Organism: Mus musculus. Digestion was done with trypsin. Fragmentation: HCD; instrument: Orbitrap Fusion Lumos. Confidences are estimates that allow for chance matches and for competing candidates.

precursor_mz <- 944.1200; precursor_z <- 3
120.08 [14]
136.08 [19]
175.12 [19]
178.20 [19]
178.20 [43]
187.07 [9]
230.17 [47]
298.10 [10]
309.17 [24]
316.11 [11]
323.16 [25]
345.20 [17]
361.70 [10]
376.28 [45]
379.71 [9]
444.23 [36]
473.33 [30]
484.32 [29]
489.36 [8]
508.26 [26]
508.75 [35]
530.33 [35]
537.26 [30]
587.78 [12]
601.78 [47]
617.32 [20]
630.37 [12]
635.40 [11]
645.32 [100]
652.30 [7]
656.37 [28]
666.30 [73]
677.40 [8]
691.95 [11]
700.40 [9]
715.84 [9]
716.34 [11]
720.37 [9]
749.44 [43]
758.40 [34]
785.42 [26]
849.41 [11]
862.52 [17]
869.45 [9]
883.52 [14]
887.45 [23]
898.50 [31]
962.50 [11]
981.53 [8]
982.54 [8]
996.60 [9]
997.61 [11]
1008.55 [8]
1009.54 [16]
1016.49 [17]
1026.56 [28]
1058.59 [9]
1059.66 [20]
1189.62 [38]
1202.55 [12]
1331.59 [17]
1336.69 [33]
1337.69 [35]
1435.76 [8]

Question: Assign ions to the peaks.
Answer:
120.08	imm. F
136.08	imm. Y
175.12	y1
187.07	EG internal
230.17	intact tag
298.10	EEG-H2O internal
316.11	EEG internal
323.16	b3++
345.20	b1
379.71	b4++
444.23	b5++
484.32	y4-CH4SO
508.26	b2
508.75	b6++
537.26	b7++
601.78	b8++
617.32	a3
645.32	b3
656.37	y6-CH4SO
666.30	b9++
715.84	b10++
716.34	b10++ iso1
720.37	y6
758.40	b4
785.42	y7-CH4SO
849.41	y7
887.45	b5
898.50	y8-CH4SO
962.50	y8
1016.49	b6
1026.56	y9-CH4SO
1189.62	y10-CH4SO
1202.55	b8
1331.59	b9
1336.69	y11-CH4SO
1337.69	y11-CH4SO iso1
1435.76	y12-CH4SO

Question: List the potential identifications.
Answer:
1. (+229.16)-DYHIEEGEEVFYQLEGDM(+15.99)ILR (99%)